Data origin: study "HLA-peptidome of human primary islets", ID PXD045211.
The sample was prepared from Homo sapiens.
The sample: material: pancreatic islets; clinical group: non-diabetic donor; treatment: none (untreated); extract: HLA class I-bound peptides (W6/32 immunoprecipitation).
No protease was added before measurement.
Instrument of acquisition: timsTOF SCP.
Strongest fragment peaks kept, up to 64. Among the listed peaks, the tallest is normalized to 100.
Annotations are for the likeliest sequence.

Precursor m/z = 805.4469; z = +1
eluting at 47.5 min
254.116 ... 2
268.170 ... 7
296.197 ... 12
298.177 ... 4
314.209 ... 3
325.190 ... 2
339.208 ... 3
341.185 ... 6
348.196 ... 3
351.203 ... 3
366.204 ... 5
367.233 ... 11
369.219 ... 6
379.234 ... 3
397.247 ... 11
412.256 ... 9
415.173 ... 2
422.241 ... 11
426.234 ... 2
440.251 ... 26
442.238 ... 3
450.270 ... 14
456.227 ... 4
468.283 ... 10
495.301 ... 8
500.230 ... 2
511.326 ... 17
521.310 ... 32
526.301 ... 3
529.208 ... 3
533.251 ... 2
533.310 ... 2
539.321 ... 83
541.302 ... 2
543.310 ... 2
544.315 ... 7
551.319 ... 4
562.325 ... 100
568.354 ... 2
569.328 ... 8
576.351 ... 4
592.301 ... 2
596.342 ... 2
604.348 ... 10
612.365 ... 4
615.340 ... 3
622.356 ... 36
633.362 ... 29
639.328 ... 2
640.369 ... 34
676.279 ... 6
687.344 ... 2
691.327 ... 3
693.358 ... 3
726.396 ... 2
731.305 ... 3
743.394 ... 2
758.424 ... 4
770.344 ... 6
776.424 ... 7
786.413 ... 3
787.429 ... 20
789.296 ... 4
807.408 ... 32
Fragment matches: 366.204 (y3 +VTF); 562.325 (y5 +PV); 633.362 (y6 +A); 341.185 (b4); 440.251 (b5 +V); 539.321 (b6 +V); 640.369 (b7 +T); 348.196 (y3-18); 544.315 (y5-18); 422.241 (b5-18); 521.310 (b6-18); 622.356 (b7-18); 412.256 (a5); 511.326 (a6); 612.365 (a7); 268.170 (internal APV); 296.197 (internal PVV); 367.233 (internal APVV); 369.219 (internal TAPV); 397.247 (internal PVVT)
Putative IDs:
* ATAPVVTF (prob. 99%)
Modifications: none
Molecular formula: C38H60N8O11
Calculated mass: 804.4382 Da
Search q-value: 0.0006
Species: Homo sapiens
Neutral mass: 804.440 Da
Order taken from the database: A1-T2